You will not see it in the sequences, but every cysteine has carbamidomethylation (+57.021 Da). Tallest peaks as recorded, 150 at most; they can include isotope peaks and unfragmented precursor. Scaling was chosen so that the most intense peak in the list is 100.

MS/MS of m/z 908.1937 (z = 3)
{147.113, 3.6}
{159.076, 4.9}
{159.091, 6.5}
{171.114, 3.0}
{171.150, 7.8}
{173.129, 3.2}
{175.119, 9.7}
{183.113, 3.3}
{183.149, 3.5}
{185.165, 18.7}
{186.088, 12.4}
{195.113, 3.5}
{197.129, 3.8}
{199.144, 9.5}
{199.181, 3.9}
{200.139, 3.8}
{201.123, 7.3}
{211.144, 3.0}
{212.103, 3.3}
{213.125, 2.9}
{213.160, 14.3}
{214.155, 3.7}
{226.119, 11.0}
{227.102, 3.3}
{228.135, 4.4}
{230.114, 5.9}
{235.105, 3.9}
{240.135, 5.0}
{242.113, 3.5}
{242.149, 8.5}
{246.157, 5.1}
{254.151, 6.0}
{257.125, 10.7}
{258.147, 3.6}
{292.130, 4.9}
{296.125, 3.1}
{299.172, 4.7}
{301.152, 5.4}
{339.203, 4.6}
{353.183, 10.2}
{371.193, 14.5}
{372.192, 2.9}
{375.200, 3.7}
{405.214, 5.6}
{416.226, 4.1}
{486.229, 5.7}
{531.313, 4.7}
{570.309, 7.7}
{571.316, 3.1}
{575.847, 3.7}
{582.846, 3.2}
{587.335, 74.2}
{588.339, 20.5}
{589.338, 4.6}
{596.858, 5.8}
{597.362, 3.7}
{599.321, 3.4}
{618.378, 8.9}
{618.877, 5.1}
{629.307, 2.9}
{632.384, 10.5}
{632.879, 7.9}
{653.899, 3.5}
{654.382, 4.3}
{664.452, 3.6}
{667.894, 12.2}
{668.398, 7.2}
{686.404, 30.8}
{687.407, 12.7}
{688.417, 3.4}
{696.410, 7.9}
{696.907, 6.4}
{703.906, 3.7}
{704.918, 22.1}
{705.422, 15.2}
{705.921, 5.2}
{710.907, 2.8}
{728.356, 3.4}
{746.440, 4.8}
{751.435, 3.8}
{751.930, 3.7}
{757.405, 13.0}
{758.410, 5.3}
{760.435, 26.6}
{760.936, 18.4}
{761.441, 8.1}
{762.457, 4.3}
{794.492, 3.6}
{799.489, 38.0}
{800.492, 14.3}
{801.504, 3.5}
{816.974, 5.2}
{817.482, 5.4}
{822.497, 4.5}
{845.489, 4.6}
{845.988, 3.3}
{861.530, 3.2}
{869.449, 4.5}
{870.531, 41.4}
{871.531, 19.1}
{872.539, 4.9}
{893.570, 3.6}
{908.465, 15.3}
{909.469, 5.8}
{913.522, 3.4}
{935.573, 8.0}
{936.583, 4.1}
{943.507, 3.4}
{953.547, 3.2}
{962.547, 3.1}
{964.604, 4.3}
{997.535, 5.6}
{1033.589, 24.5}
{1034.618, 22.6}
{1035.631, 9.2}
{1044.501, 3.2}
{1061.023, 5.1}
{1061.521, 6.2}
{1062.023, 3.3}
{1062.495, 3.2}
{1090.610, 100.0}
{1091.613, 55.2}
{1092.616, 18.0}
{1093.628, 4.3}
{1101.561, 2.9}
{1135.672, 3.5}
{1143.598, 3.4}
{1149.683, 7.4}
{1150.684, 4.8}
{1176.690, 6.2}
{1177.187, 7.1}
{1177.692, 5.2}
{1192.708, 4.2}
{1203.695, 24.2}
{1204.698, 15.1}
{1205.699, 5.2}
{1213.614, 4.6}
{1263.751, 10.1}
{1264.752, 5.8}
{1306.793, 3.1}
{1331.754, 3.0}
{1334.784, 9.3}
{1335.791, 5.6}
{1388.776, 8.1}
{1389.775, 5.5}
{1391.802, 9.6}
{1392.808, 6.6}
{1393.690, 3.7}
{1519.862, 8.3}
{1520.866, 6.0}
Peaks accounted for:
TG internal	159.08
IG internal	171.11
VT-CO internal	173.13
y1	175.12
VT-H2O internal	183.11
VL-CO internal	185.17
GQ internal	186.09
PV internal	197.13
VT internal	201.12
TGA-H2O internal	212.10
VL internal	213.16
a2	214.16
EP internal	227.10
TGA internal	230.11
KE-H2O internal	240.14
b2	242.15
y2	246.16
AGQ internal	257.13
KE internal	258.15
GYA internal	292.13
GQI internal	299.17
TGAA internal	301.15
b3-H2O	353.18
b3	371.19
IGYA internal	405.21
y5-NH3	570.31
y5-NH3 M+1	571.32
y5	587.34
y5 M+1	588.34
y5 M+2	589.34
b11(2+)	596.86
b11(2+) M+1	597.36
PVRVLV internal	664.45
b13(2+)	667.89
b13(2+) M+1	668.40
y6	686.40
y6 M+1	687.41
b14(2+)	696.41
b14(2+) M+1	696.91
b15-H2O(2+)	751.44
b15-H2O(2+) M+1	751.93
b15(2+)	760.44
b15(2+) M+1	760.94
b15(2+) M+2	761.44
y7	799.49
y7 M+1	800.49
b16(2+)	816.97
b16(2+) M+1	817.48
b17(2+)	845.49
b17(2+) M+1	845.99
y8	870.53
y8 M+1	871.53
y8 M+2	872.54
b8	935.57
b8 M+1	936.58
b19(2+)	962.55
y9	1033.59
y10	1090.61
y10 M+1	1091.61
y10 M+2	1092.62
y10 M+3	1093.63
y23(2+)	1176.69
y23(2+) M+1	1177.19
y23(2+) M+2	1177.69
b11	1192.71
y11	1203.70
y11 M+1	1204.70
y11 M+2	1205.70
b12	1263.75
b12 M+1	1264.75
a13	1306.79
y12	1331.75
b13	1334.78
b13 M+1	1335.79
y13	1388.78
y13 M+1	1389.78
b14	1391.80
b14 M+1	1392.81
b15	1519.86
b15 M+1	1520.87
Best candidate: [Acetyl]-AKEPVRVLVTGAAGQIGYALVPMIAR [near certain]
PTMs: acetylation on the N-terminus
Chemical formula: C123H208N34O33S
Monoisotopic mass: 2721.5364 Da
Precursor error: +8.4 ppm
Cleavages seen: 16 of 25
Measured neutral mass: 2721.559 Da
Residues whose order the peaks leave open: A1-K2, P4-L8, V9-G11, P22-I24

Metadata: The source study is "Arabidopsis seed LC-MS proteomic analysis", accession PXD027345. The sample analysed here came from Arabidopsis thaliana. Freeze-dried seeds extracted in Tris/sucrose/KCl/MgCl2 buffer with cycloheximide and chloramphenicol; chloroform/methanol precipitation; tryptic digest; Oasis HLB SPE cleanup; nanoAcquity 2-D UPLC coupled to Q Exactive HF. Conditions of this sample: strain: Columbia-0; material: germinating seeds; genotype: wild type; extract: total protein, chloroform/methanol precipitation, tryptic digest. Protease: trypsin. Note that the data were acquired on Q Exactive HF with HCD fragmentation.